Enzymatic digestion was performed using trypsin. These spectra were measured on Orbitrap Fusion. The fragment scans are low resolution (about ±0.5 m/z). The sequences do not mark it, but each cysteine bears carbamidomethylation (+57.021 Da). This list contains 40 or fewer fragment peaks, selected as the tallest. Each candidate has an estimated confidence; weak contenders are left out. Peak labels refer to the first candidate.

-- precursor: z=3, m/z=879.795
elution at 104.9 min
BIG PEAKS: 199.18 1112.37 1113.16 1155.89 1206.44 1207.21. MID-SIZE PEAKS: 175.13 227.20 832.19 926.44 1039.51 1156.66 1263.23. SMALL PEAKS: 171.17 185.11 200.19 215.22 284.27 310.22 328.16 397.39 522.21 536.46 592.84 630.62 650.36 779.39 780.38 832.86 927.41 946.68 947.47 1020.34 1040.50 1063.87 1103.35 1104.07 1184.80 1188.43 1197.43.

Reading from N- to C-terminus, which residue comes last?
That is arginine (R).

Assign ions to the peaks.
y(1) +R at 175.13, y(4) +TMD at 522.21, y(5) +Q at 650.36, y(6) +E at 779.39, y(7) +F at 926.44, y(8) +L at 1039.51, y(14)++ at 832.19, y(17)++ +GGD at 946.68, y(18)++ +F at 1020.34, y(19)++ +S at 1063.87, y(20)++ +P at 1112.37, y(21)++ +S at 1155.89, y(22)++ +T at 1206.44, b(2) +II at 227.20, b(3) +T at 328.16, b(3)-H2O at 310.22, b(4)-H2O at 397.39, a(2) at 199.18, y(6) M+1 at 780.38, y(7) M+1 at 927.41, y(8) M+1 at 1040.50

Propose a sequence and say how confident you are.
#1 IITSPSFGGDRVLAAILFEQTMDR, 99%

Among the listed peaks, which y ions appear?
y1, y4, y5, y6, y7, y8, y14, y17, y18, y19, y20, y21 and y22.

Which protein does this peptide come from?
Fructose-bisphosphate aldolase class 1 (MSMEG_3507, A0QY23), residues 58 to 81.

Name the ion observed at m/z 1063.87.
The ion observed at m/z 1063.87 is y(19)++. It represents the last 19 residues (SFGGDRVLAAILFEQTMDR), charge 2+.